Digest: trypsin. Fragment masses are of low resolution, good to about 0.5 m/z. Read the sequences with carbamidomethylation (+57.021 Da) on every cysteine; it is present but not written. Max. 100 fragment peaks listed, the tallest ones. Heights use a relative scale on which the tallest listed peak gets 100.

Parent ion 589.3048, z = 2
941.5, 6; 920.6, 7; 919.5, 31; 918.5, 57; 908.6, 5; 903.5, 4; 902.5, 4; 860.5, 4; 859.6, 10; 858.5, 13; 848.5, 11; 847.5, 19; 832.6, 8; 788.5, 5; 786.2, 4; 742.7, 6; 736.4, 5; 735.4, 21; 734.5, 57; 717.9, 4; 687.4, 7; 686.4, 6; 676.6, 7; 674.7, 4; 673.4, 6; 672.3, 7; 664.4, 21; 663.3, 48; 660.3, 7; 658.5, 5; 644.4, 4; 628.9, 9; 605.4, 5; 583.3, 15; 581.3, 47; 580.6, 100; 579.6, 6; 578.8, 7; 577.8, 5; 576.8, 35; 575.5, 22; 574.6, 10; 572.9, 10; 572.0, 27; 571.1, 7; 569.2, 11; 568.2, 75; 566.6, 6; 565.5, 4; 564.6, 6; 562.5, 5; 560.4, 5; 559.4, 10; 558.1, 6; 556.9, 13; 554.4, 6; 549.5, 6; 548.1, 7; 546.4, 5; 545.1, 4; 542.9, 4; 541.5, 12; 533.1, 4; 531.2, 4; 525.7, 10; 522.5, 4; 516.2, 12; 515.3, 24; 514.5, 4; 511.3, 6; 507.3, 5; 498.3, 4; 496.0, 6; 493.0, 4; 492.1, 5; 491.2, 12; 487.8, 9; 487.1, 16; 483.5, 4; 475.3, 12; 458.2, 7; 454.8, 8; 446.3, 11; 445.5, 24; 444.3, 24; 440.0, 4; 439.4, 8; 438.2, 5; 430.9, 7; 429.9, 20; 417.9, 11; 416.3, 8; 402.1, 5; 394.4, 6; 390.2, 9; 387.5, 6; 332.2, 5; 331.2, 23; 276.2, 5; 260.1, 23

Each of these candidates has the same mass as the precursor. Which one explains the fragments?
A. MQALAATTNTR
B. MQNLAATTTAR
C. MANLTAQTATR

A fits best. Matched ions (b and y): 14 for A, 6 for B and 7 for C.

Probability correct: 99%
Fragment annotation:
b2: 260.1
y2: 276.2
b3: 331.2
y3: 390.2
a4: 416.3
b4: 444.3
y4: 491.2
y4 M+1: 492.1
b5-NH3: 498.3
b5: 515.3
b6-H2O: 568.2
b6-H2O M+1: 569.2
precursor-H2O++: 580.6
y6: 663.3
y6 M+1: 664.4
b7: 687.4
y7: 734.5
y7 M+1: 735.4
y8: 847.5
y8 M+1: 848.5
b9: 902.5
y9: 918.5
y9 M+1: 919.5